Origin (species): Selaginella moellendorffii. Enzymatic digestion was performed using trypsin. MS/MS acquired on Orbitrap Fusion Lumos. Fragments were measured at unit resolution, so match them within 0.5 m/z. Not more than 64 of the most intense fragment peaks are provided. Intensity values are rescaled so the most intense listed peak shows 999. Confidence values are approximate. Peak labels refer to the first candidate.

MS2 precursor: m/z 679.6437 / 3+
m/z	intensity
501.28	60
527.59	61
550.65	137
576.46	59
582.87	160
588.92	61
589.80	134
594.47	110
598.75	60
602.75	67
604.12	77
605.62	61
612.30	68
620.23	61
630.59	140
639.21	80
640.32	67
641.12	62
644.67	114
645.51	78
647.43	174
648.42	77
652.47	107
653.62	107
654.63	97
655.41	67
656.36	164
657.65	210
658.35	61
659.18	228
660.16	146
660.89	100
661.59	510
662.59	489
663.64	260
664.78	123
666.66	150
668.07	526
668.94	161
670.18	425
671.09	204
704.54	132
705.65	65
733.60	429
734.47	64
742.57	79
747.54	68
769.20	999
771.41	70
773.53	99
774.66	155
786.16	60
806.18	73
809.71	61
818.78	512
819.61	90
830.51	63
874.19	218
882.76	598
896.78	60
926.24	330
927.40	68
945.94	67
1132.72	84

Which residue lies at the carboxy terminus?
Arginine (R).

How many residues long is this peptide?
Residue count: 18.

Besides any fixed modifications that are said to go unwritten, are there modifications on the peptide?
No, nothing to report.

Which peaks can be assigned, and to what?
  589.80 y10++
  769.20 y14++
  818.78 y15++
  926.24 y17++
  501.28 b4
  656.36 b6-NH3
  733.60 y13++ or y6
  882.76 y16++ or b16++

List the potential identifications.
WSQVATGESDENKEDSVR, secure

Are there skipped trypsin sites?
Number missed: 1, directly after K13.

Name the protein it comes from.
SEC7 domain-containing protein (SELMODRAFT_101122, D8RTD8), residues 1189 to 1206 (other genes whose proteins hold it: 1).